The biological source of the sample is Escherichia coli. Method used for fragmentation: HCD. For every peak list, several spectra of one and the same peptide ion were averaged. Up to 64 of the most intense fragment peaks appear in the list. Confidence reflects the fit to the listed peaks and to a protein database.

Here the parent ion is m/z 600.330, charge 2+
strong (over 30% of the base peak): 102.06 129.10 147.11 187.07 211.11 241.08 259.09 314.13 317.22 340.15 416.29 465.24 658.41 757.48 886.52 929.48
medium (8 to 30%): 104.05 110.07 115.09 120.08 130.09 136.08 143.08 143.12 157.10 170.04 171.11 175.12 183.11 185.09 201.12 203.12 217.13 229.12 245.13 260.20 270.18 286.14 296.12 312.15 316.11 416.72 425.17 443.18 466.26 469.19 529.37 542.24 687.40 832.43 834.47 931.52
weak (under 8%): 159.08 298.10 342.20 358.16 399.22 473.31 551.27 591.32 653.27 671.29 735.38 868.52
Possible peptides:
1) [Formyl]-VGEEVEIVGIK (confident, 99%)
Mods: formylation on the N-terminus
Explained intensity: 50%
Order not shown by the fragments: V1-G2
Peak assignments: 147.11 -> y1, 260.20 -> y2, 317.22 -> y3, 416.29 -> y4, 529.37 -> y5, 658.41 -> y6, 757.48 -> y7, 886.52 -> y8, 185.09 -> b2, 314.13 -> b3, 443.18 -> b4, 542.24 -> b5, 671.29 -> b6, 129.10 -> y1-H2O, 130.09 -> y1-NH3, 868.52 -> y8-H2O, 296.12 -> b3-H2O, 425.17 -> b4-H2O, 653.27 -> b6-H2O, 157.10 -> a2, 286.14 -> a3, 591.32 -> p-H2O++, 270.18 -> int. IVG, 298.10 -> int. GEE-H2O, 316.11 -> int. GEE, 340.15 -> int. EEV-H2O, 342.20 -> int. VEI, 358.16 -> int. EEV, 399.22 -> int. EIVG, 102.06 -> Imm-E